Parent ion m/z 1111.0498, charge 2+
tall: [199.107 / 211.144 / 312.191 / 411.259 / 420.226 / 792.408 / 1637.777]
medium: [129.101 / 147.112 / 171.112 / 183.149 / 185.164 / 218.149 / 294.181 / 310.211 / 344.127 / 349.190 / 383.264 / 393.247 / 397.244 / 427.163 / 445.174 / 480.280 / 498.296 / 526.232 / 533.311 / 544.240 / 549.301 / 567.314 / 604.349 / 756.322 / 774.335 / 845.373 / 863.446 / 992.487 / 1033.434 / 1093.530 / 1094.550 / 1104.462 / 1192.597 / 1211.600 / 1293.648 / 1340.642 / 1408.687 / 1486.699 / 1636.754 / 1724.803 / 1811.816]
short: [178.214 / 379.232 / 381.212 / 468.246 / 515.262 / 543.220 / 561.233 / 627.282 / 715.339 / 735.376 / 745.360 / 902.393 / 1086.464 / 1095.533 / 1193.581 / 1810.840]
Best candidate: TPLVSSPMDTVTEAGMAIAMAK
Probability: 0.99
Alternatives: nothing close
Modifications: none
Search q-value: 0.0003
Measured neutral mass: 2220.085 Da
Peak assignments: b3 at 312.191 | b4 at 411.259 | b2 at 199.107 | int PL at 211.144 | y4 at 420.226 | y8 at 792.408 | a4 at 383.264 | y9 at 863.446 | int PLV at 310.211 | a2 at 171.112 | int PMD at 344.127 | b3-18 at 294.181 | y11 at 1093.530 | int PL-28 at 183.149 | y16 at 1636.754 | y6 at 604.349 | b6-18 at 567.314 | y2 at 218.149 | y3 at 349.190 | y13 at 1293.648 | b13-18 at 1340.642 | y5 at 533.311 | b5-18 at 480.280 | y10 at 992.487 | b15 at 1486.699 | b5 at 498.296 | b4-18 at 393.247 | y14 at 1408.687 | int PMDTV at 544.240 | y1 at 147.112 | int PLVS at 397.244 | int PMDT at 445.174 | y12 at 1192.597 | y1-18 at 129.101 | b12-18 at 1211.600 | y18 at 1810.840

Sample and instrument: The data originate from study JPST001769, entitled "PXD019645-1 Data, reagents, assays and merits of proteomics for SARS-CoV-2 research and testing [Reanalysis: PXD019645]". For digestion, trypsin was used. Spectra were acquired on Orbitrap Fusion Lumos.